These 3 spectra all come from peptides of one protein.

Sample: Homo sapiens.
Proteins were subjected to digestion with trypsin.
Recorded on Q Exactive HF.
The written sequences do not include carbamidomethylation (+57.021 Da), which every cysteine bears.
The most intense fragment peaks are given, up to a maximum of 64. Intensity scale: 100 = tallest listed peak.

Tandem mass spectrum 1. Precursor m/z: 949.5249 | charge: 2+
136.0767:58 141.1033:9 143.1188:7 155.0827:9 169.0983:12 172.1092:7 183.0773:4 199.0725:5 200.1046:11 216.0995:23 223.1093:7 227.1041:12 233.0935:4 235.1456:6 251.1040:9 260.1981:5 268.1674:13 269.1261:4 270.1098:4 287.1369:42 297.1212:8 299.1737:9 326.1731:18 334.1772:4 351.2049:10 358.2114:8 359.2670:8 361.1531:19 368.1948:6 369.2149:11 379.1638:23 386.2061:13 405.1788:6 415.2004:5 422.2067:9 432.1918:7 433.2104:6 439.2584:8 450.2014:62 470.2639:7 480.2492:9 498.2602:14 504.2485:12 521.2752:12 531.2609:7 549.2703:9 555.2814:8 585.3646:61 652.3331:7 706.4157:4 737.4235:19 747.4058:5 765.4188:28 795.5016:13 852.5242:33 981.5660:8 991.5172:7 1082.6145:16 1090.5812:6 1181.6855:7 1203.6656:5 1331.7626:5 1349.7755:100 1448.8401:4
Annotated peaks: 260.1981 = y2 +LK; 359.2670 = y3 +V; 585.3646 = y5 +PE; 795.5016 = y7 +PI; 852.5242 = y8 +G; 981.5660 = y9 +E; 1082.6145 = y10 +T; 1181.6855 = y11 +V; 1349.7755 = y13 +PA; 1448.8401 = y14 +V; 251.1040 = b2 +YS; 379.1638 = b3 +Q; 450.2014 = b4 +A; 549.2703 = b5 +V; 1331.7626 = y13-H2O; 233.0935 = b2-H2O; 361.1531 = b3-H2O; 432.1918 = b4-H2O; 531.2609 = b5-H2O; 223.1093 = a2; 422.2067 = a4; 521.2752 = a5; 141.1033 = PA-CO internal; 155.0827 = GP internal; 169.0983 = PA internal; 172.1092 = QA-CO internal; 200.1046 = QA internal; 216.0995 = SQ internal; 227.1041 = PE internal; 268.1674 = AVP internal; 269.1261 = SQA-H2O internal; 287.1369 = SQA internal; 299.1737 = QAV internal; 326.1731 = PEV internal; 369.2149 = PAVT internal; 386.2061 = SQAV internal; 439.2584 = IPEV internal; 498.2602 = PAVTE internal; 555.2814 = PAVTEG internal; 136.0767 = Imm-Y
Likeliest peptide: YSQAVPAVTEGPIPEVLK
How sure: 99%

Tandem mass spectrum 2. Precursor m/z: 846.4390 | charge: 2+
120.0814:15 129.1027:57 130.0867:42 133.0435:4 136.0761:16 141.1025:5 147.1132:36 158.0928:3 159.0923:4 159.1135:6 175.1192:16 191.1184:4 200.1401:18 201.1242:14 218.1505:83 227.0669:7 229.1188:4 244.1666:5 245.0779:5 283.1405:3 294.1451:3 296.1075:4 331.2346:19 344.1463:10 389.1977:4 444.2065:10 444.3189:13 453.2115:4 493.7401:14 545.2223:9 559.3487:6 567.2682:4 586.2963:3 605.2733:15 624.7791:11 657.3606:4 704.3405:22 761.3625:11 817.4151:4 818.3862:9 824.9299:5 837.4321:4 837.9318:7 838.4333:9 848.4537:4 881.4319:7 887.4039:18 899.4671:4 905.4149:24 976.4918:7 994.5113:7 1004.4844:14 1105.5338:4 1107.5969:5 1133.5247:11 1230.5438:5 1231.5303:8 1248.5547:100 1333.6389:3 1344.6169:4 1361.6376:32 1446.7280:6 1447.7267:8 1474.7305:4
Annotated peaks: 147.1132 = y1 +K; 218.1505 = y2 +A; 331.2346 = y3 +I; 444.3189 = y4 +L; 559.3487 = y5 +D; 389.1977 = b3 +RTM; 605.2733 = b5 +SE; 704.3405 = b6 +V; 761.3625 = b7 +G; 818.3862 = b8 +G; 905.4149 = b9 +S; 453.2115 = b9++; 1004.4844 = b10 +V; 1133.5247 = b11 +E; 567.2682 = b11++; 1248.5547 = b12 +D; 624.7791 = b12++; 1361.6376 = b13 +L; 1474.7305 = b14 +I; 129.1027 = y1-H2O; 130.0867 = y1-NH3; 200.1401 = y2-H2O; 201.1242 = y2-NH3; 887.4039 = b9-H2O; 444.2065 = b9-H2O++; 493.7401 = b10-H2O++; 1230.5438 = b12-H2O; 1231.5303 = b12-NH3; 1344.6169 = b13-NH3; 976.4918 = a10; 1105.5338 = a11; 1333.6389 = a13; 1446.7280 = a14; 837.4321 = precursor-H2O++; 227.0669 = ED-H2O internal; 229.1188 = EV internal; 245.0779 = ED internal; 344.1463 = VED internal; 837.9318 = precursor-H2O++ M+1; 838.4333 = precursor-H2O++ M+2; 1447.7267 = a14 M+1
Likeliest peptide: RTMSEVGGSVEDLIAK
How sure: 99%
Looks chimeric with: VTNRDIICQIAYAR (2+), giving 175.1192 = y1; 586.2963 = b5; 881.4319 = y7; 994.5113 = y8; 1107.5969 = y9

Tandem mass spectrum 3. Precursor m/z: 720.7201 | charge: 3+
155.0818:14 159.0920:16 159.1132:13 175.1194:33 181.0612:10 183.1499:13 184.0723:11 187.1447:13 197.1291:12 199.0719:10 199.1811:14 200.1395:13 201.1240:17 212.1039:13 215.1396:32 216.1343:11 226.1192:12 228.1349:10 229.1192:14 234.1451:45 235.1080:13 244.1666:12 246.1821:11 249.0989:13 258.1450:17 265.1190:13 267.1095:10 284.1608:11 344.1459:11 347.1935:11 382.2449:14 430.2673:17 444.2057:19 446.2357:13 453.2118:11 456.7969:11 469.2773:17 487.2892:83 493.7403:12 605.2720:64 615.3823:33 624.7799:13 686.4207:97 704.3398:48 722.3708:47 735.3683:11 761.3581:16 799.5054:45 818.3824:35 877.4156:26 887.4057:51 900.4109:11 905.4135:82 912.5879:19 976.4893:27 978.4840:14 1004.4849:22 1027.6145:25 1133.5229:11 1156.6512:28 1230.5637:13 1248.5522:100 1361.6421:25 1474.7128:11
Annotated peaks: 234.1451 = y2 +SK; 430.2673 = y4 +PV; 487.2892 = y5 +G; 615.3823 = y6 +K; 686.4207 = y7 +A; 799.5054 = y8 +I; 912.5879 = y9 +L; 456.7969 = y9++; 1027.6145 = y10 +D; 1156.6512 = y11 +E; 605.2720 = b5; 704.3398 = b6 +V; 761.3581 = b7 +G; 818.3824 = b8 +G; 905.4135 = b9 +S; 453.2118 = b9++; 1004.4849 = b10 +V; 1133.5229 = b11 +E; 1248.5522 = b12 +D; 624.7799 = b12++; 1361.6421 = b13 +L; 1474.7128 = b14 +I; 216.1343 = y2-H2O; 469.2773 = y5-H2O; 887.4057 = b9-H2O; 444.2057 = b9-H2O++; 493.7403 = b10-H2O++; 877.4156 = a9; 976.4893 = a10; 155.0818 = GP internal; 197.1291 = PV internal; 200.1395 = AK internal; 201.1240 = EV-CO internal; 229.1192 = EV internal; 284.1608 = PVS internal; 344.1459 = VED internal; 382.2449 = KGPV internal
Likeliest peptide: RTMSEVGGSVEDLIAKGPVSK
How sure: 99%

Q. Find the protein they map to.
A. Cathepsin D (CTSD, P07339).

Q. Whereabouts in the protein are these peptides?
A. RTMSEVGGSVEDLIAK (34-49), RTMSEVGGSVEDLIAKGPVSK (34-54), YSQAVPAVTEGPIPEVLK (55-72).

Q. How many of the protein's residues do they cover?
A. They cover 9% of the protein, 39 of its 412 residues.